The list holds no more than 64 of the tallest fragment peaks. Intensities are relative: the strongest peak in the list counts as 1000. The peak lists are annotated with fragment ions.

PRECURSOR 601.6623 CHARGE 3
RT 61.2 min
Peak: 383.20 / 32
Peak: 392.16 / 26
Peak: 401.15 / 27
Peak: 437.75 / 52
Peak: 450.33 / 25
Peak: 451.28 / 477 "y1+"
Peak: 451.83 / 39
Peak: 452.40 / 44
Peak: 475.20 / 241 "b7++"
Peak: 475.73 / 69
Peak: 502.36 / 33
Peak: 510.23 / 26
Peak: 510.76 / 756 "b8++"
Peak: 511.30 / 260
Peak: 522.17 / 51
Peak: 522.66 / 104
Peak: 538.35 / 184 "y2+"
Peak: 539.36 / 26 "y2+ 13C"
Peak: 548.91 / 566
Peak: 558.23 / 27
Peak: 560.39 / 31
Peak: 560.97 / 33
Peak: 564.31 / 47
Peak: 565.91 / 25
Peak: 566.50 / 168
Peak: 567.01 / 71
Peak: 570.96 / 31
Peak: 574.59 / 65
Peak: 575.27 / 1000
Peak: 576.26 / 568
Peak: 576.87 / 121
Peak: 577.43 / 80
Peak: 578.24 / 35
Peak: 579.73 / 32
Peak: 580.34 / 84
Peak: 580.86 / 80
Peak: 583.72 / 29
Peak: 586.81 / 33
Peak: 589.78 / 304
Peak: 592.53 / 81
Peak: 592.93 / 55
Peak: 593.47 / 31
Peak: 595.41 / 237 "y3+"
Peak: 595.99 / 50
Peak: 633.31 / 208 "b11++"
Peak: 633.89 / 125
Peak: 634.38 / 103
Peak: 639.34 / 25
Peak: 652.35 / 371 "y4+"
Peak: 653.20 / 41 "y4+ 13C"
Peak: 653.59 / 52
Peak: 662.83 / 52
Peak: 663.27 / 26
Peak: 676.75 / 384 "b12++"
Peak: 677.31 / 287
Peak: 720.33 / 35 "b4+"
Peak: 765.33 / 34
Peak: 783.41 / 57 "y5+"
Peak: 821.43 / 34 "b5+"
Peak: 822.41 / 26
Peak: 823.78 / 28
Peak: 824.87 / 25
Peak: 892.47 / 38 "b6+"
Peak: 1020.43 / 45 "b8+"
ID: (tmtpro)-IC(cam)AATAGAMGGSK(tmtpro), 99%
Chemical formula: C63[13C]14H133N17[15N]4O23S2; Intensity explained: 38%; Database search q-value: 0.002; Protein match: Proline--tRNA ligase (proS, A0A291QGY0); Protein's organism: Streptomyces formicae; Measured neutral mass: 1801.965 Da; Order taken from the database: I1-A4

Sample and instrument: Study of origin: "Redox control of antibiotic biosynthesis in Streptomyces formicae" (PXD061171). The sample under study is from Streptomyces formicae. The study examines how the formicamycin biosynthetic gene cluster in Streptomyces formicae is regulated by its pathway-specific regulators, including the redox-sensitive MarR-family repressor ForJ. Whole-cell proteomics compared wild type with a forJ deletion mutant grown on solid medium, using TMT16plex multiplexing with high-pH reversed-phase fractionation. Conditions of this sample: material: whole-cell biomass; medium: SFM agar; time: 5 days growth. The sample was digested using trypsin. Acquired on Orbitrap Eclipse with CID. Expect fragment mass errors of up to 0.5 m/z.